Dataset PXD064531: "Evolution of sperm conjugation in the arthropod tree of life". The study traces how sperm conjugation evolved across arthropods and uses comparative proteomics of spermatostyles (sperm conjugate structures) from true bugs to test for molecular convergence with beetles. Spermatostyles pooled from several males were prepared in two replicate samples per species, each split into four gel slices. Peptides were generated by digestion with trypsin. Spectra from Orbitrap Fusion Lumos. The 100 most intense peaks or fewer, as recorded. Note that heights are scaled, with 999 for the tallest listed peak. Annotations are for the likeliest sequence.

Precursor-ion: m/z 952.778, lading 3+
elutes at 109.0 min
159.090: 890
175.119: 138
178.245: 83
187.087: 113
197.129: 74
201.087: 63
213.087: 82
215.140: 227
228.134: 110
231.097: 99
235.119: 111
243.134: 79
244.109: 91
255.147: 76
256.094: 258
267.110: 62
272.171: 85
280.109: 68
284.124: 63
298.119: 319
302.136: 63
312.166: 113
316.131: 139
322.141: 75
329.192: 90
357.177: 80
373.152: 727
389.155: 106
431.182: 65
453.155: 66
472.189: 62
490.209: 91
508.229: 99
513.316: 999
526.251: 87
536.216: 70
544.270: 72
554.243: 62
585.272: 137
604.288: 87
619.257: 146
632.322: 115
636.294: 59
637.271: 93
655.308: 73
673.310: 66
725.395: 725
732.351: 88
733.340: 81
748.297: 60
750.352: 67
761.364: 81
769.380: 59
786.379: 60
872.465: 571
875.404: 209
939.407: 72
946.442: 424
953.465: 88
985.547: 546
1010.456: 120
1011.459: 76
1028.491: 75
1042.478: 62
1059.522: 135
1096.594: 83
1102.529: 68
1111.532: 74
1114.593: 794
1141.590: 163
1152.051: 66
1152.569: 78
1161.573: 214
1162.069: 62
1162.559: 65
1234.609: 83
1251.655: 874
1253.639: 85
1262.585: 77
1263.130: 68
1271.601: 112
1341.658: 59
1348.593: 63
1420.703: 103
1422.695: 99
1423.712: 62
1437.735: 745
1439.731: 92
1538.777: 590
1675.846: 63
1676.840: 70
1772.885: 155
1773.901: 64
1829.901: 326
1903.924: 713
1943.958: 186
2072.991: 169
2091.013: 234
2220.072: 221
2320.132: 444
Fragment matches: 175.12: y1 +R; 272.17: y2 +P; 329.19: y3 +G; 513.32: y5 +AL; 725.40: y7 +PD; 872.47: y8 +F; 985.55: y9 +I; 1114.59: y10 +E; 1251.66: y11 +H; 1437.74: y12 +W; 1538.78: y13 +T; 1675.85: y14 +H; 1772.89: y15 +P; 1829.90: y16 +G; 1943.96: y17 +N; 2091.01: y18 +F; 2220.07: y19 +E; 316.13: b2 +[Acetyl]-SW; 373.15: b3 +G; 536.22: b4 +Y; 637.27: b5 +T; 255.15: y2-NH3; 312.17: y3-NH3; 1096.59: y10-H2O; 1234.61: y11-NH3; 1420.70: y12-NH3; 2072.99: y18-H2O; 1152.05: y20-H2O++; 1262.59: y22-NH3++; 298.12: b2-H2O; 619.26: b5-H2O; 748.30: b6-H2O; 213.09: int PD; 215.14: int EI-CO; 231.10: int TE; 235.12: int PH; 243.13: int EI; 244.11: int WG; 267.11: int HE; 284.12: int PDA; 322.14: int GYT; 357.18: int DALG; 159.09: W immonium; 1676.84: y14 isotope; 1773.90: y15 isotope
Candidate: [Acetyl]-SWGYTEFNGPHTWHEIFPDALGPR
Estimated probability: 99%
Next best: none in contention
Formula: C134H178N34O37
Share of listed intensity explained: 65%
Bond coverage: 20 of 23
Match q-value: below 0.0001
Residues whose order the peaks leave open: S1-W2, P18-D19, A20-L21